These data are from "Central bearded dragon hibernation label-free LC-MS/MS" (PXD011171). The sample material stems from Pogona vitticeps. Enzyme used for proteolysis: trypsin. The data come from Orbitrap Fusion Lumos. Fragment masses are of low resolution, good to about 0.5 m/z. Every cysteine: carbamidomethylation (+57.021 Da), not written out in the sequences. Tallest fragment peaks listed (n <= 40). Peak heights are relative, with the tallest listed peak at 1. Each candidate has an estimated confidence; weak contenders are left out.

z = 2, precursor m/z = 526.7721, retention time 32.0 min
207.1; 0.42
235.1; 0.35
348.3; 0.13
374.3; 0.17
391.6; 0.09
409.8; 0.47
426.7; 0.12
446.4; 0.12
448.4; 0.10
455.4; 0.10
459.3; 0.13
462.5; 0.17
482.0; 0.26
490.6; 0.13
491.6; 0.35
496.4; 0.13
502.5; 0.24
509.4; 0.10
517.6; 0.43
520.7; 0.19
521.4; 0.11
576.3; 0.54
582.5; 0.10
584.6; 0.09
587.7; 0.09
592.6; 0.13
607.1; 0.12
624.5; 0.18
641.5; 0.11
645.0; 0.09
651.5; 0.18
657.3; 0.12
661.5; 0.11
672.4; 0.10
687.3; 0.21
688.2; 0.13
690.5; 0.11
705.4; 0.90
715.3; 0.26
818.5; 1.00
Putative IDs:
1. AYLESDARK (99%)
Chemical formula: C45H73N13O16 | Monoisotopic mass: 1051.5298 Da | Precursor error: -0.2 ppm | Intensity explained: 55% | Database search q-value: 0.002 | From protein: Glutathione S-transferase (GSTP1, A0A6J0TKK6) | Taxon: Pogona vitticeps | Order not fixed by the main ion series: S5-D6, A7-K9
Ion assignments: 207.1 a2; 235.1 b2; 348.3 b3; 374.3 y3; 409.8 y7²⁺; 459.3 b4-H2O; 491.6 y8²⁺; 517.6 parent-H2O²⁺; 576.3 y5; 705.4 y6; 818.5 y7